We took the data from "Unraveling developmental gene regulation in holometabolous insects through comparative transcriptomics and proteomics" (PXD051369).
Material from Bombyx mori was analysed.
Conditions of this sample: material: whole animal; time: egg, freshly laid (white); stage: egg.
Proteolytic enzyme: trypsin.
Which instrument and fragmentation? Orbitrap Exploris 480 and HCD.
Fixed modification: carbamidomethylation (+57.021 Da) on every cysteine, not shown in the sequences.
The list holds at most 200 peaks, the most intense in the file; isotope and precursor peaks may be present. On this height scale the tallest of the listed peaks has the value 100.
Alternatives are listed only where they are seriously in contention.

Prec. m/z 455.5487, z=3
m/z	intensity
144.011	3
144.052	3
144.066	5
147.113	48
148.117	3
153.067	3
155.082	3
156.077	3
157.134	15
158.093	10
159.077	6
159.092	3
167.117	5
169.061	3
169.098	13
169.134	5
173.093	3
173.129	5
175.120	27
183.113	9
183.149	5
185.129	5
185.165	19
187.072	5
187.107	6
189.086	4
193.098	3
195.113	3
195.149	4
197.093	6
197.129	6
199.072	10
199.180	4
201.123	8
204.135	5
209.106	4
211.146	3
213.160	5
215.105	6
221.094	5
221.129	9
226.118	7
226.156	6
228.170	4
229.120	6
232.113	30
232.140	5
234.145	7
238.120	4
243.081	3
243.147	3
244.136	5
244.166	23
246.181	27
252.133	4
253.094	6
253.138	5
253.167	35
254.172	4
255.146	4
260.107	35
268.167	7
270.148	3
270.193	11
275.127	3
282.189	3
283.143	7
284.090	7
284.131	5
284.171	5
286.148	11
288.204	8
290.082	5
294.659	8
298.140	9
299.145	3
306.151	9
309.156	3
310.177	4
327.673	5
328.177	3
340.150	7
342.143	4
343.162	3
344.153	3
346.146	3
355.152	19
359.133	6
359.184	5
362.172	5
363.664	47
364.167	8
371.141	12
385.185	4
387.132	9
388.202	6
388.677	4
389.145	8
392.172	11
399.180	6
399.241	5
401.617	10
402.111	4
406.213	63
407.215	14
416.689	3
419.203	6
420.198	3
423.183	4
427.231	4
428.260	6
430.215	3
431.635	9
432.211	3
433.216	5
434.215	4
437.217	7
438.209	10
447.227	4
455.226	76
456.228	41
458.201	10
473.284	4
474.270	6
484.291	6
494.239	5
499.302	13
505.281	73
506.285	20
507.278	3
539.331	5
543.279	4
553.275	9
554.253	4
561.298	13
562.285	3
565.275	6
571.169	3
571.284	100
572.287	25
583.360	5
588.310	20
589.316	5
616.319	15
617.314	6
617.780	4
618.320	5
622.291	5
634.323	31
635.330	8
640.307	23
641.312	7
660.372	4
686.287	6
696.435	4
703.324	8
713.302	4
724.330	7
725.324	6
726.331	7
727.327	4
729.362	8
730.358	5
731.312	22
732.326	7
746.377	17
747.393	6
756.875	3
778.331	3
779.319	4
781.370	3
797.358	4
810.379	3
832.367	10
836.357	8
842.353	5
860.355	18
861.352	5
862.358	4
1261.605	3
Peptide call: LREGDCEVCVK
ID confidence: secure, 99%
Mods: only the fixed ones | Theoretical neutral mass: 1363.6224 Da | Bonds covered: 7 of 10 | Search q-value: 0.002 | Protein's organism: Bombyx mori | Neutral mass: 1363.624 Da | Residues whose order the peaks leave open: L1-R2, E3-D5
Fragment annotation: y_1 = 147.113 | y_1 13C = 148.117 | y_2-H2O = 228.170 | y_2 = 246.181 | b_2-NH3 = 253.167 | b_2-NH3 13C = 254.172 | b_2 = 270.193 | b_5++ = 286.148 | y_3-H2O = 388.202 | y_6-H2O++ = 388.677 | y_3 = 406.213 | y_3 13C = 407.215 | int REGD = 458.201 | y_4 = 505.281 | y_4 13C = 506.285 | b_5-H2O = 553.275 | b_5-NH3 = 554.253 | b_5 = 571.284 | b_5 13C = 572.287 | y_5-H2O = 616.319 | y_5 = 634.323 | y_5 13C = 635.330 | a_6 = 703.324 | b_6-H2O = 713.302 | b_6 = 731.312 | a_7 = 832.367 | b_7-H2O = 842.353 | b_7 = 860.355 | b_7 13C = 861.352 | b_7 13C2 = 862.358